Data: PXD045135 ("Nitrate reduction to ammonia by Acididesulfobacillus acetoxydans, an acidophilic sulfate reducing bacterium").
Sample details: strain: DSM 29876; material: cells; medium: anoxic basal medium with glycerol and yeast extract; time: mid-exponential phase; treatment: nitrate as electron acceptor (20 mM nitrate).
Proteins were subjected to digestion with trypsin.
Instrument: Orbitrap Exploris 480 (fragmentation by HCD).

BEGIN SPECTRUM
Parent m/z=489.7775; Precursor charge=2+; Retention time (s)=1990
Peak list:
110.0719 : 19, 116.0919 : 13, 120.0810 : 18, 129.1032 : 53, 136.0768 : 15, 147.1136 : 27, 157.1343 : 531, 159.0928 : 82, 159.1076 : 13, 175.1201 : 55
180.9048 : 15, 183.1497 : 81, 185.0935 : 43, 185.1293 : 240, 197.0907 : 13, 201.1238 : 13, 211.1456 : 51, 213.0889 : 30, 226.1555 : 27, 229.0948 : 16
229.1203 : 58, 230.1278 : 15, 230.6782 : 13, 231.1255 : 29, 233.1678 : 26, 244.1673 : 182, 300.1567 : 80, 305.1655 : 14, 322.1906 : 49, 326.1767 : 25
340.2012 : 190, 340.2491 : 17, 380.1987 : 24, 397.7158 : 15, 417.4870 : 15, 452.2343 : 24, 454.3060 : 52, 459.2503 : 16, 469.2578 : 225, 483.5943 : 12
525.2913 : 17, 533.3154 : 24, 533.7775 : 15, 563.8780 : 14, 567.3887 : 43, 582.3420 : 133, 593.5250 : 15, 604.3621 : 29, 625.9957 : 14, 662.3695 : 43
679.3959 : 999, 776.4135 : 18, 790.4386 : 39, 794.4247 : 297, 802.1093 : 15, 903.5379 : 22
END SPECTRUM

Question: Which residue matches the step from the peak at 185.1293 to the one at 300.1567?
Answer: Subtraction gives 115.0274, which matches the residue mass of aspartate (D) (115.0269).

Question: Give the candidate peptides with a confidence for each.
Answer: ALDPLFFR, confident, 99%

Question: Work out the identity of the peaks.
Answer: imm F 120.0810, a(2) 157.1343, y(1) 175.1201, internal-PL-CO 183.1497, internal-DP-CO 185.0935, b(2) 185.1293, internal-LD-CO 201.1238, internal-PL 211.1456, internal-DP 213.0889, internal-LD 229.1203, b(3) 300.1567, y(2)-NH3 305.1655, y(2) 322.1906, y(5)++ 340.2012, y(6)++ 397.7158, y(3)-NH3 452.2343, y(3) 469.2578, y(4) 582.3420, y(5)-NH3 662.3695, y(5) 679.3959, y(6)-H2O 776.4135, y(6) 794.4247
Another precursor seems to contribute: KHPGIAWLLPIPK, charge 3, m/z 490.64; its peaks: y(1) 147.1136, y(2) 244.1673, y(4) 454.3060, y(5) 567.3887, b(6) 604.3621, b(7) 790.4386